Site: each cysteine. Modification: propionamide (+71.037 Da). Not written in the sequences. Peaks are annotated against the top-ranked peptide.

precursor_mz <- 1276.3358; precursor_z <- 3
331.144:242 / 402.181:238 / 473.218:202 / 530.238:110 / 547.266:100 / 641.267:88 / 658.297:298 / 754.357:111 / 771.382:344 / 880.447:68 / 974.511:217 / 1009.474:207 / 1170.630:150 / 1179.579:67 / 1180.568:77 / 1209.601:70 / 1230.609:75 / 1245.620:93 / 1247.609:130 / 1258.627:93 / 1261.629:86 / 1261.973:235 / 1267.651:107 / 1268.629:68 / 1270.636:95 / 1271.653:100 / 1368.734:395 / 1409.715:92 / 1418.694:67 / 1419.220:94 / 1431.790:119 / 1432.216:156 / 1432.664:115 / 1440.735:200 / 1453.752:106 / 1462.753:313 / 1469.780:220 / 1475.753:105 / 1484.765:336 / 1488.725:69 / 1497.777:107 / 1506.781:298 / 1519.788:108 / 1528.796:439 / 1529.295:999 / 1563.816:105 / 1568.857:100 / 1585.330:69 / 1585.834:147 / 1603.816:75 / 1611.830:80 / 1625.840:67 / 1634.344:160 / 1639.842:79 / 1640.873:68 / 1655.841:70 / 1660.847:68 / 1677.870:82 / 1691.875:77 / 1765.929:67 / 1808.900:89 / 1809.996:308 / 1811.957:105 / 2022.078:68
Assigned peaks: 331.144 b3, 402.181 b4, 473.218 b5, 530.238 b6, 641.267 b7-NH3, 658.297 b7, 754.357 b8-NH3, 771.382 b8, 974.511 y9, 1170.630 y11, 1245.620 y24^2+, 1270.636 parent-NH3^3+, 1368.734 y13, 1469.780 y14, 1519.788 y30-H2O^2+, 1528.796 y30^2+, 1529.295 y30^2+ M+1, 1568.857 y15, 1585.330 y31^2+, 1585.834 y31^2+ M+1, 1677.870 y33^2+, 1809.996 y18
Shortlist:
  AMQAAGQIPATALLPTM[+15.9949]TPDGLAVTPTPVPVVGSQMTR with a sodium ion in place of a proton (+21.982 Da); the site is not settled, 40%

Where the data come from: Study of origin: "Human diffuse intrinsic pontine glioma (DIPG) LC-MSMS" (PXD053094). Biological source: Homo sapiens. The digestion used trypsin. Instrument = Q Exactive HF; fragmentation = HCD.